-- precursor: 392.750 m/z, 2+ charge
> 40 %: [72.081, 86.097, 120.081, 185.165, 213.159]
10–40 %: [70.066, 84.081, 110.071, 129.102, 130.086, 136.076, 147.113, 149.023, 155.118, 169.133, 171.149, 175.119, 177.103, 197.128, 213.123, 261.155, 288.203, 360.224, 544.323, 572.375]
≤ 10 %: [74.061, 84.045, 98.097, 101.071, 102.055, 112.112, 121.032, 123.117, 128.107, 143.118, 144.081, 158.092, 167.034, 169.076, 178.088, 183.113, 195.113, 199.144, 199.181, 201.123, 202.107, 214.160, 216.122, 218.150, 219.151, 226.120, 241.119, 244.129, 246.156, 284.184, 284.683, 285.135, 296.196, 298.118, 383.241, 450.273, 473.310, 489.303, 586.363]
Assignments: 147.113 y1; 218.150 y2; 489.303 y5; 197.128 b2; 296.196 b3; 129.102 y1-H2O; 130.086 y1-NH3; 201.123 y2-NH3; 450.273 b5-H2O; 112.112 a1; 169.133 a2; 72.081 Imm-V; 74.061 Imm-T; 84.081 Imm-K-NH3; 86.097 Imm-L/I
Call: [Delta:H(2)C(2)]-LGVATVAK
Confidence: weak
Observed mass: 783.485 Da

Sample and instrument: The sample is from Mus musculus. The sample: strain: C57BL/6; material: jejunum enterocytes. Proteins were subjected to digestion with trypsin. The data were collected using HCD fragmentation.